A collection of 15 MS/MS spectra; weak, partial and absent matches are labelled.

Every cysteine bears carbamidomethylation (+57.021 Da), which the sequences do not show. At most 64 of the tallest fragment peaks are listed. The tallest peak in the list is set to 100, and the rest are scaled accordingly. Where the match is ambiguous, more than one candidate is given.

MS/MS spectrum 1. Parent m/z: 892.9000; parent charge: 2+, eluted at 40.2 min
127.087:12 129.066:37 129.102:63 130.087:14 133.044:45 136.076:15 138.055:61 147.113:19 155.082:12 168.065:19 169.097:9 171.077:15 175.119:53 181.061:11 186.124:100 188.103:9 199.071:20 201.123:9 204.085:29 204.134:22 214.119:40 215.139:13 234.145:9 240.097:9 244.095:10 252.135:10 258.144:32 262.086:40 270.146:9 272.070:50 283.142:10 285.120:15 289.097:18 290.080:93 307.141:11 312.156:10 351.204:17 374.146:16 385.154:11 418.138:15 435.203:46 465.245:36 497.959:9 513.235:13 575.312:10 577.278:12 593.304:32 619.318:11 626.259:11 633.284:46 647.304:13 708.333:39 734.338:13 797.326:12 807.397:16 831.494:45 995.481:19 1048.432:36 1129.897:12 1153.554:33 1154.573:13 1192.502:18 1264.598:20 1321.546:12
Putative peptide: NVCEQGTSTVDQNFGK as its M+1 isotope, good, 90%
Bonds covered: 11 of 15
Order not fixed by the main ion series: N1-V2, E4-Q5, G6-T7, S8-T9
Explained peaks: 129.102: y1-H2O, 130.087: y1-NH3, 133.044: imm C(cam), 147.113: y1, 186.124: a2, 204.134: y2, 214.119: b2, 351.204: y3, 374.146: b3, 418.138: CEQ internal, 465.245: y4, 577.278: y11(2+), 593.304: y5, 708.333: y6, 807.397: y7, 995.481: y9, 1153.554: y11

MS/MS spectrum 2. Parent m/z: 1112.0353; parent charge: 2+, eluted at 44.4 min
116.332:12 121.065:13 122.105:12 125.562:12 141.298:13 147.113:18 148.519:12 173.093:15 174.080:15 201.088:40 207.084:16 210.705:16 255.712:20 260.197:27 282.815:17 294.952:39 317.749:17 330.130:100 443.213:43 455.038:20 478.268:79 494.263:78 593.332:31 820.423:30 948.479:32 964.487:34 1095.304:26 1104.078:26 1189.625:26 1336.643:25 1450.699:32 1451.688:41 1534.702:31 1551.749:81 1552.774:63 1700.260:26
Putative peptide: AEELTQTNM(+15.99)QLQNEVSMLK, firm, 98%
Precursor error: +0.1 ppm
Bonds covered: 12 of 18
Order not fixed by the main ion series: A1-E2, T5-Q6, Q10-L11, N13-V15, S16-M17
Explained peaks: 147.113: y1, 173.093: a2, 201.088: b2, 260.197: y2, 330.130: b3, 443.213: b4, 478.268: y4, 820.423: y7, 948.479: y8, 1189.625: y10, 1336.643: y11, 1450.699: y12, 1551.749: y13

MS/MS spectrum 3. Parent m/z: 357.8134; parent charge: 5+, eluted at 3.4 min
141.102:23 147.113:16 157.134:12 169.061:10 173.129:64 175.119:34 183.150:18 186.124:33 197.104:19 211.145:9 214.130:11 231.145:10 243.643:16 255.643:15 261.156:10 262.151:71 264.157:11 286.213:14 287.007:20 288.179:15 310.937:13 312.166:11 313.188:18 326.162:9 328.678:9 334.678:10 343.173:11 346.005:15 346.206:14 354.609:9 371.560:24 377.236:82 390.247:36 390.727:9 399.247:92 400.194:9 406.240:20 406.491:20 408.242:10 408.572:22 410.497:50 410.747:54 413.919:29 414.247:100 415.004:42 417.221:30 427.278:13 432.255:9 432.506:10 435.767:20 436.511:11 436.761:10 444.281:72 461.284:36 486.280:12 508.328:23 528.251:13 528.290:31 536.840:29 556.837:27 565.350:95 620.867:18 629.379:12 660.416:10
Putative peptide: (+42.01)-SGRGKQGGKARAKAKSR, firm, 99%
Precursor error: +3.6 ppm
Bonds covered: 12 of 16
Order not fixed by the main ion series: S1-R3, A10-R11, A12-K13
Explained peaks: 169.061: b2-H2O, 175.119: y1, 186.124: GK internal, 214.130: GR internal, 231.145: y4(2+), 255.643: b5-H2O(2+), 262.151: y2, 328.678: b6(2+), 343.173: b3, 377.236: y11(3+), 390.247: y3, 399.247: GRGK internal, 400.194: b4, 427.278: KARA internal, 435.767: y8-NH3(2+), 444.281: y8(2+), 461.284: y4, 508.328: y9(2+), 528.290: b5, 536.840: y10(2+), 556.837: y11-NH3(2+), 565.350: y11(2+), 620.867: y12-NH3(2+), 629.379: y12(2+), 660.416: y6

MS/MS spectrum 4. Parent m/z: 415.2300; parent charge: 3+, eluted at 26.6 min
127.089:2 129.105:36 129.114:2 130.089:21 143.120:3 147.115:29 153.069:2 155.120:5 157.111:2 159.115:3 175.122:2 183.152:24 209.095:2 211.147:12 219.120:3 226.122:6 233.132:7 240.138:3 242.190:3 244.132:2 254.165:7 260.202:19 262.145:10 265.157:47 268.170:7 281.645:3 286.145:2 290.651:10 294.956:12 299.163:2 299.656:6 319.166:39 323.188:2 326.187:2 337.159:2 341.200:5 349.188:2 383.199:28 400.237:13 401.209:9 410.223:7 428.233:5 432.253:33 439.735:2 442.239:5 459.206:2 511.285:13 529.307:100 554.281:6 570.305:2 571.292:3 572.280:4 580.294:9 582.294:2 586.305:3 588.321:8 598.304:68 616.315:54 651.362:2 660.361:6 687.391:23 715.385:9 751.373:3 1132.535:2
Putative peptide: RPSSTSVPLGDK, firm, 99%
Precursor error: +9.1 ppm
Bonds covered: 9 of 11
Order not fixed by the main ion series: R1-P2, T5-S6
Explained peaks: 129.105: y1-H2O, 129.114: a1, 130.089: y1-NH3, 147.115: y1, 183.152: PL-CO internal, 211.147: PL internal, 244.132: y2-H2O, 254.165: b2, 262.145: y2, 265.157: y5(2+), 268.170: PLG internal, 286.145: LGD internal, 299.656: b6-H2O(2+), 319.166: y3, 323.188: b3-H2O, 341.200: b3, 349.188: b7-H2O(2+), 383.199: PLGD internal, 400.237: a4, 410.223: b4-H2O, 428.233: b4, 432.253: y4, 529.307: y5, 588.321: a6, 598.304: b6-H2O, 616.315: b6, 687.391: a7, 715.385: b7

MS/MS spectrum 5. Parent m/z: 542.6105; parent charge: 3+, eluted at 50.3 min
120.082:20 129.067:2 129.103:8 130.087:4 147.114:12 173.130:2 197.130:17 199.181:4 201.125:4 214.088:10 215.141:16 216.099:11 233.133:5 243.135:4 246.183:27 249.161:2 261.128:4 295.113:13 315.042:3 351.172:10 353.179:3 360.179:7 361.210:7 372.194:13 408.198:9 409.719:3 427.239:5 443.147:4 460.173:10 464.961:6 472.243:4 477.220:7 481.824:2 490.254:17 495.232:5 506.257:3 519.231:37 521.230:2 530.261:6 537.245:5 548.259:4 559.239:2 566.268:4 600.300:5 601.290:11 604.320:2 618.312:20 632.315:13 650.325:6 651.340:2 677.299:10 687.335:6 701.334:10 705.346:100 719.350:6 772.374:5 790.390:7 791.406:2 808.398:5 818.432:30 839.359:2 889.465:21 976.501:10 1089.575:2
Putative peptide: EIFM(+15.99)LSALSQEDVK, firm, 99%
Precursor error: +4.8 ppm
Bonds covered: 11 of 13
Order not fixed by the main ion series: E1-I2, F3-M4
Explained peaks: 120.082: imm F, 129.103: y1-H2O, 130.087: y1-NH3, 147.114: y1, 173.130: LS-CO internal, 201.125: LS internal, 215.141: a2, 216.099: SQ internal, 233.133: M(+15.99)L-CO internal, 243.135: b2, 246.183: y2, 261.128: M(+15.99)L internal, 295.113: FM(+15.99) internal, 353.179: y6(2+), 361.210: y3, 372.194: b3-H2O, 408.198: IFM(+15.99) internal, 409.719: y7(2+), 460.173: SQED internal, 472.243: y4-H2O, 490.254: y4, 495.232: FM(+15.99)LS internal, 519.231: b4-H2O, 537.245: b4, 600.300: y5-H2O, 601.290: y5-NH3, 618.312: y5, 632.315: b5-H2O, 650.325: b5, 687.335: y6-H2O, 705.346: y6, 719.350: b6-H2O, 790.390: b7-H2O, 808.398: b7, 818.432: y7, 889.465: y8, 976.501: y9

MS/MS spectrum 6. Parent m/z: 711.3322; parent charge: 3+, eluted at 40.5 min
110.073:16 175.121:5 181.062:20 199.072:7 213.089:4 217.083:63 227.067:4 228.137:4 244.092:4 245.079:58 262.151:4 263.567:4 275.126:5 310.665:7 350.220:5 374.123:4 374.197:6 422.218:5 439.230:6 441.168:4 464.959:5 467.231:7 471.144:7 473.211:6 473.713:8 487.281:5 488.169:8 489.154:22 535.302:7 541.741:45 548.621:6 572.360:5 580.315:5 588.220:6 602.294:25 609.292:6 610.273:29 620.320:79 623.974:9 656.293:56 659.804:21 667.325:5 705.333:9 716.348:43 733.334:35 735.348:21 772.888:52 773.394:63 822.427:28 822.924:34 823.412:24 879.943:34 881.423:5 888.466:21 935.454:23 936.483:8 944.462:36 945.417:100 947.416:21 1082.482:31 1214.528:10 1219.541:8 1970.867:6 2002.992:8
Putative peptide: DEQ(+0.98)DVLLVHHPDMPENSR, firm, 99%
Precursor error: +5.0 ppm
Bonds covered: 13 of 17
Order not fixed by the main ion series: D1-E2, P11-D12, P14-N16
Explained peaks: 110.073: imm H, 175.121: y1, 213.089: PD internal, 217.083: a2, 227.067: b2-H2O, 245.079: b2, 262.151: y2, 275.126: HH internal, 350.220: LVH internal, 374.123: b3, 374.197: VHH internal, 471.144: b4-H2O, 473.211: y8(2+), 487.281: LVHH internal, 489.154: b4, 541.741: y9(2+), 588.220: b5, 602.294: y5, 610.273: y10(2+), 659.804: y11(2+), 705.333: prec-H2O(3+), 716.348: y12(2+), 733.334: y6, 772.888: y13(2+), 773.394: y13(2+) iso1, 822.427: y14(2+), 822.924: y14(2+) iso1, 879.943: y15(2+), 935.454: y16-H2O(2+), 944.462: y16(2+), 945.417: y8, 1082.482: y9, 1219.541: y10

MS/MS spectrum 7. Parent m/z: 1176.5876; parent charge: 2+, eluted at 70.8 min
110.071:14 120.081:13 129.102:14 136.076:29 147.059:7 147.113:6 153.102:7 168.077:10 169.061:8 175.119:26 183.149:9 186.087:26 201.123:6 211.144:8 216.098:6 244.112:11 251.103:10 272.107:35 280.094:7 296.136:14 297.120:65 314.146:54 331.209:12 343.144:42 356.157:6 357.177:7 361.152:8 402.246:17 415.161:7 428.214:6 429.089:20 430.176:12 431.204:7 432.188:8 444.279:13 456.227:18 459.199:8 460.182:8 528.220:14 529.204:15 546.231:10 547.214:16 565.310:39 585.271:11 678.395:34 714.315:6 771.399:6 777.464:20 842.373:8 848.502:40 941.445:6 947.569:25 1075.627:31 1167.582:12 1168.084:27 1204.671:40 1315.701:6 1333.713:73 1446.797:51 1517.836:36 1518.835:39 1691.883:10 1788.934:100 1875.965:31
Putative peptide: (+43.01)-QGQYSPMAIEEQVAVIYAGVR, firm, 99%
Precursor error: +1.1 ppm
Bonds covered: 13 of 20
Order not fixed by the main ion series: Q1-M7, G19-V20
Explained peaks: 136.076: imm Y, 175.119: y1, 186.087: GQ internal, 251.103: YS internal, 331.209: y3, 357.177: EQV internal, 402.246: y4, 428.214: EQVA internal, 565.310: y5, 678.395: y6, 777.464: y7, 848.502: y8, 947.569: y9, 1075.627: y10, 1167.582: prec-H2O(2+), 1168.084: prec-NH3(2+), 1204.671: y11, 1315.701: y12-H2O, 1333.713: y12, 1446.797: y13, 1517.836: y14, 1518.835: y14 iso1

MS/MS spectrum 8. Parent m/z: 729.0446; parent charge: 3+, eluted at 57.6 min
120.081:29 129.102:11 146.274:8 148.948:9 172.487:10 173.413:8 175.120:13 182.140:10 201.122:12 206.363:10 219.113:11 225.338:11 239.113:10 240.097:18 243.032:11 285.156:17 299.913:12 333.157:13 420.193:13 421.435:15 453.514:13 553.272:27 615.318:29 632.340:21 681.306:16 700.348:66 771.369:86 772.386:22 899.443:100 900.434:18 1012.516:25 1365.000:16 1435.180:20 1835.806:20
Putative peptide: FANSLVGVQQQLQAFNTYR as its M+1 isotope, good, 90%
Bonds covered: 10 of 18
Order not fixed by the main ion series: F1-A2, L5-V6, G7-Q11, N16-Y18
Explained peaks: 120.081: imm F, 175.120: y1, 201.122: SL internal, 219.113: b2, 285.156: GVQ internal, 333.157: b3, 420.193: b4, 553.272: y4, 615.318: b6-NH3, 632.340: b6, 700.348: y5, 771.369: y6, 899.443: y7, 1012.516: y8

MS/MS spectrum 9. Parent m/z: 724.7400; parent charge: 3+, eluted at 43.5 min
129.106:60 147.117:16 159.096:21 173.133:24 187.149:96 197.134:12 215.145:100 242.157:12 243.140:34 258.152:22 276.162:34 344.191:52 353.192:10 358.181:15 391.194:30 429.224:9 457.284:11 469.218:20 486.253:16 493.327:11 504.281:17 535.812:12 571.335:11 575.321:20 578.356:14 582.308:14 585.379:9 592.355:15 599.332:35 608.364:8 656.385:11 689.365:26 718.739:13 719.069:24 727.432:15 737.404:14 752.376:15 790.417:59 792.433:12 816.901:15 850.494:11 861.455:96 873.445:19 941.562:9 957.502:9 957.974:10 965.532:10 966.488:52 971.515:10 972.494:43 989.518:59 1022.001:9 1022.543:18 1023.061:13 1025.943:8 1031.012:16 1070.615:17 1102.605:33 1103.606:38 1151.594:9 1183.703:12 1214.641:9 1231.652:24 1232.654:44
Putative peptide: LKSRLKTIEIQATNALDEK as its M+1 isotope, tentative, 45%; else LKSRLKTIEIQ(+0.98)ATNALDEK, speculative, 5%
Explained peaks (first sequence): 486.253: y4-H2O, 718.739: prec-NH3(3+), 719.069: prec-NH3(3+) iso1, 965.532: y17(2+)

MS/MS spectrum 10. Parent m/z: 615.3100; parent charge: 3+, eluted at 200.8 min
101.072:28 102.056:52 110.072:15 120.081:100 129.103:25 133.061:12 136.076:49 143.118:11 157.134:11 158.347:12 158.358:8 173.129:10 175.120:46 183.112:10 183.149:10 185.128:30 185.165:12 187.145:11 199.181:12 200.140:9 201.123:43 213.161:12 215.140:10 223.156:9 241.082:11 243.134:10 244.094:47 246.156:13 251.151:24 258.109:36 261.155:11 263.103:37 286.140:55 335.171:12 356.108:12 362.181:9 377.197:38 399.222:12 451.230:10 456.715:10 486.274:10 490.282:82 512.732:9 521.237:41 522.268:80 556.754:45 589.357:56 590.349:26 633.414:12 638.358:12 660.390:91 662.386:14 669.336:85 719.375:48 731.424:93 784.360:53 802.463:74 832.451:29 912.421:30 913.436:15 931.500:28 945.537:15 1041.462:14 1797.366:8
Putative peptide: HIEAAFDQEAAAVLMAR as its M+1 isotope, good, 90%
Bonds covered: 14 of 16
Order not fixed by the main ion series: H1-I2, E3-A4
Explained peaks: 101.072: imm Q, 102.056: imm E, 110.072: imm H, 120.081: imm F, 175.120: y1, 185.165: VL-CO internal, 213.161: VL internal, 215.140: IE-CO internal, 223.156: a2, 243.134: IE internal, 244.094: DQ internal, 246.156: y2, 251.151: b2, 258.109: QE internal, 263.103: FD internal, 335.171: b6(2+), 362.181: b3-H2O, 377.197: y3, 451.230: b4, 456.715: b8(2+), 490.282: y4, 521.237: b9(2+), 522.268: b5, 556.754: b10(2+), 589.357: y5, 660.390: y6, 669.336: b6, 731.424: y7, 784.360: b7, 802.463: y8, 912.421: b8, 931.500: y9, 1041.462: b9

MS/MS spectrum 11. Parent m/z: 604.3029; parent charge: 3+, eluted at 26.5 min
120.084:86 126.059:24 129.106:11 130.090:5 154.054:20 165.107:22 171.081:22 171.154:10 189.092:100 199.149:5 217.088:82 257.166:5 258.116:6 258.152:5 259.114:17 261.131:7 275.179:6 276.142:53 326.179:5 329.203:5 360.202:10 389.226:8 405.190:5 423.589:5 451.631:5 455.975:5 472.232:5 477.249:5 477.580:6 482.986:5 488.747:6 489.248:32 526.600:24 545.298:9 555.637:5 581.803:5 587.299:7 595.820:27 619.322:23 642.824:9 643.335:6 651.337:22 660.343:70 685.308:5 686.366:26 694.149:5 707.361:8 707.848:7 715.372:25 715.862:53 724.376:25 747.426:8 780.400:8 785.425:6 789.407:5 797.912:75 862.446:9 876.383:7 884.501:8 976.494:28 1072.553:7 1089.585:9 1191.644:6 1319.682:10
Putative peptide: SEFQKTLN(+0.98)DKTENQK, speculative, 25%; else SEFQKTLNDKTENQ(+0.98)K, speculative, 20%; else SEFQKTLNDKTEN(+0.98)QK, speculative, 10%
Explained peaks (first sequence): 587.299: y10-H2O(2+), 651.337: y11-H2O(2+), 660.343: y11(2+), 715.372: y12-H2O(2+), 715.862: y12-NH3(2+), 724.376: y12(2+), 789.407: y13-NH3(2+), 797.912: y13(2+), 1319.682: y11

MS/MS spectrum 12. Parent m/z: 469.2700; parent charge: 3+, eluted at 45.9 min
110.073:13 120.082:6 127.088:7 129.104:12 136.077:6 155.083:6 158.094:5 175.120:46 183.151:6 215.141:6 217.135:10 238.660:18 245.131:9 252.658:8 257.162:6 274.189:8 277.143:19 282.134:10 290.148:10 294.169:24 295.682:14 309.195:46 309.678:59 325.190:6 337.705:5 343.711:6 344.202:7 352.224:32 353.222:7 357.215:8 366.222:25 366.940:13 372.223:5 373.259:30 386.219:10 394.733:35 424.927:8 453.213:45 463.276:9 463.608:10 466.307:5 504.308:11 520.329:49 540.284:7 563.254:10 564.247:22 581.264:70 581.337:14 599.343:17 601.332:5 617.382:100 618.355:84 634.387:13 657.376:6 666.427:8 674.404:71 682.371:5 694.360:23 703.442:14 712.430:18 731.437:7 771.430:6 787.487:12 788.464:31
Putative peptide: HRPLNLGPFVVR as its M+1 isotope, good, 90%
Bonds covered: 10 of 11
Order not fixed by the main ion series: P3-L4
Explained peaks: 110.073: imm H, 120.082: imm F, 127.088: GP-CO internal, 155.083: GP internal, 158.094: y1-NH3, 175.120: y1, 217.135: PF-CO internal, 245.131: PF internal, 252.658: b4(2+), 257.162: y2-NH3, 274.189: y2, 277.143: b2-NH3, 294.169: b2, 309.195: y5(2+), 309.678: b5(2+), 325.190: PLN internal, 337.705: y6(2+), 344.202: PFV internal, 357.215: b6-H2O(2+), 366.222: b6(2+), 373.259: y3, 386.219: b7-NH3(2+), 394.733: b7(2+), 463.276: prec-NH3(3+), 463.608: prec-NH3(3+) iso1, 504.308: b4, 520.329: y4, 617.382: y5, 618.355: b5, 634.387: y11(2+), 657.376: y6-NH3, 674.404: y6, 703.442: a6, 731.437: b6, 771.430: b7-NH3, 787.487: y7, 788.464: b7

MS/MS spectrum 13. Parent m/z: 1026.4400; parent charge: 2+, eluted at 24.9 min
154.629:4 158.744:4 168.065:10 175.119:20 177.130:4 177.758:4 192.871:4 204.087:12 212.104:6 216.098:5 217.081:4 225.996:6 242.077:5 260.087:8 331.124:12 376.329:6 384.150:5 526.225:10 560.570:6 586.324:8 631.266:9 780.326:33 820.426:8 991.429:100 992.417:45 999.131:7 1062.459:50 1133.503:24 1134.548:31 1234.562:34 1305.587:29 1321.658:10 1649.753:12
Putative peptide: DSGAASEQATAAPNPCSSSSR as its M+1 isotope, good, 90%
Bonds covered: 9 of 20
Order not fixed by the main ion series: D1-G3, A5-Q8, P13-N14, P15-S20
Explained peaks: 175.119: y1, 212.104: PN internal, 216.098: SGA internal, 217.081: SE internal, 242.077: b3-H2O, 260.087: b3, 331.124: b4, 384.150: b5-H2O, 780.326: y7, 991.429: y9, 1062.459: y10, 1133.503: y11, 1234.562: y12, 1305.587: y13

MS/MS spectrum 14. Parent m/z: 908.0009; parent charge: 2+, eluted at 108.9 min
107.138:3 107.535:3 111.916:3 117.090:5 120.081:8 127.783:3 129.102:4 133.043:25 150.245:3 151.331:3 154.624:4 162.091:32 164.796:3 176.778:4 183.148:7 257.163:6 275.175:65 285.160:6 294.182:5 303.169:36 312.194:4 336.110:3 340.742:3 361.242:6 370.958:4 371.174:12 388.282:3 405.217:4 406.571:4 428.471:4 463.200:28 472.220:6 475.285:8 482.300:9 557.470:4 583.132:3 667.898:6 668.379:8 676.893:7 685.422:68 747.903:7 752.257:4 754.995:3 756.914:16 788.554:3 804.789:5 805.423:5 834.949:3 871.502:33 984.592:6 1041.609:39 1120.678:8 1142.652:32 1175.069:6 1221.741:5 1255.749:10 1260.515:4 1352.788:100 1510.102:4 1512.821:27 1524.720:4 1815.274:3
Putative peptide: (+42.01)-FICPLTGLWPINTLK, firm, 99%
Precursor error: +4.0 ppm
Bonds covered: 10 of 14
Order not fixed by the main ion series: F1-I2, P10-I11, T13-K15
Explained peaks: 120.081: imm F, 129.102: y1-H2O, 133.043: imm C(cam), 162.091: a1, 275.175: a2, 285.160: b2-H2O, 294.182: PLT-H2O internal, 303.169: b2, 312.194: PLT internal, 361.242: y3, 371.174: ICP internal, 463.200: b3, 472.220: CPLT internal, 475.285: y4, 482.300: PLTGL internal, 667.898: y12-H2O(2+), 668.379: y12-NH3(2+), 676.893: y12(2+), 685.422: y6, 747.903: y13-H2O(2+), 756.914: y13(2+), 871.502: y7, 984.592: y8, 1041.609: y9, 1142.652: y10, 1255.749: y11, 1352.788: y12, 1512.821: y13

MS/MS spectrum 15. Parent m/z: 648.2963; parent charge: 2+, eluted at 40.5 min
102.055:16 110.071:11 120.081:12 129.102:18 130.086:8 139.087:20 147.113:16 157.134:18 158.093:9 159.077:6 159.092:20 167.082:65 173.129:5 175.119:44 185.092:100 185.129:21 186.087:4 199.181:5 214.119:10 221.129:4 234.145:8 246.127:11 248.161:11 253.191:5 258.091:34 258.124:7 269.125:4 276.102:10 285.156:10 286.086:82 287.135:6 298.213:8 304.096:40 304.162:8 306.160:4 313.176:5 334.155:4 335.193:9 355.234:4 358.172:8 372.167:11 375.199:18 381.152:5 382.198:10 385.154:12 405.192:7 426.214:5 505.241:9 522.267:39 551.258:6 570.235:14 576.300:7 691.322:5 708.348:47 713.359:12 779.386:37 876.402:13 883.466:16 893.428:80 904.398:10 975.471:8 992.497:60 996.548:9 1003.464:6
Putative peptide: (+43.01)-EMVNAWFAER, firm, 99%
Precursor error: +1.2 ppm
Bonds covered: 8 of 9
Order not fixed by the main ion series: E1-M2
Explained peaks: 102.055: imm E, 120.081: imm F, 158.093: y1-NH3, 159.092: imm W, 175.119: y1, 186.087: NA internal, 214.119: VN internal, 258.124: AW internal, 276.102: a2, 285.156: VNA internal, 286.086: b2-H2O, 287.135: y2-NH3, 304.096: b2, 304.162: y2, 306.160: WF-CO internal, 334.155: WF internal, 358.172: y3-NH3, 372.167: NAW internal, 375.199: y3, 385.154: b3-H2O, 405.192: AWF internal, 505.241: y4-NH3, 522.267: y4, 570.235: b5-H2O, 691.322: y5-NH3, 708.348: y5, 779.386: y6, 876.402: y7-NH3, 893.428: y7, 975.471: y8-NH3, 992.497: y8

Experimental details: Source organism: Homo sapiens. Peptides were generated by digestion with trypsin. Ion dissociation was performed by HCD.